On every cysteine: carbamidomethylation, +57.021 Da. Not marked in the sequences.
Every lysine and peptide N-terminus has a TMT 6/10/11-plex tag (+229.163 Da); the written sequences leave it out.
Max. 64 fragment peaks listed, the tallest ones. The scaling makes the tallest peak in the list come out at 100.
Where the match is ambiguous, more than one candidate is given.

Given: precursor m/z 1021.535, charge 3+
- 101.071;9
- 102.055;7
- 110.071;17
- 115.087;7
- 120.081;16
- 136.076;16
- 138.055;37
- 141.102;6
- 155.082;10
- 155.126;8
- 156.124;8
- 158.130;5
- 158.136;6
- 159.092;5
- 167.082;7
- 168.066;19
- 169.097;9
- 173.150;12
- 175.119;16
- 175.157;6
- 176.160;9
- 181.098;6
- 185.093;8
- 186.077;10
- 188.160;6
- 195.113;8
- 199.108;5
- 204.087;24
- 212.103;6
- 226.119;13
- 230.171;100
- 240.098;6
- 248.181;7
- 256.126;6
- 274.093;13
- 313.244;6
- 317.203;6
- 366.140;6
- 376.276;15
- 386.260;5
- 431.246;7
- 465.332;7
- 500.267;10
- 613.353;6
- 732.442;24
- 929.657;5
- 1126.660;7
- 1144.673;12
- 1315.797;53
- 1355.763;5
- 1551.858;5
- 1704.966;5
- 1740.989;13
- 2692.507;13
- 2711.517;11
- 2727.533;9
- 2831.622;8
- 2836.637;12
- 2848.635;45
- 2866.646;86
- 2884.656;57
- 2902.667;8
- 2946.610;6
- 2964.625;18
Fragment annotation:
102.055  immonium E
120.081  immonium F
175.119  y1
230.171  cleaved tag
317.203  b1
431.246  b2
500.267  b3-H3PO4
613.353  b4-H3PO4
732.442  y6
1144.673  b7-H3PO4
1315.797  y9
Peptide candidates:
1) SNS[+79.9663]ISKSPGPSS[+79.9663]PKEPLLFSR 25%
2) SNS[+79.9663]ISKS[+79.9663]PGPSSPKEPLLFSR 20%
3) SNS[+79.9663]IS[+79.9663]KSPGPSSPKEPLLFSR 10%
4) SNSIS[+79.9663]KSPGPSS[+79.9663]PKEPLLFSR 10%
5) another sequence or form 35%
Localization is not certain.
Measured neutral mass: 3061.583 Da

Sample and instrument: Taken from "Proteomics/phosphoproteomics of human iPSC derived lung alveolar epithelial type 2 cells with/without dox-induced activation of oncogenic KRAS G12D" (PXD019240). Material from Homo sapiens was analysed. Proteolysis: trypsin. Data acquired on Q Exactive HF-X. These are deconvoluted peaks, so an ion of higher charge, the precursor included, can appear at its 1+ m/z.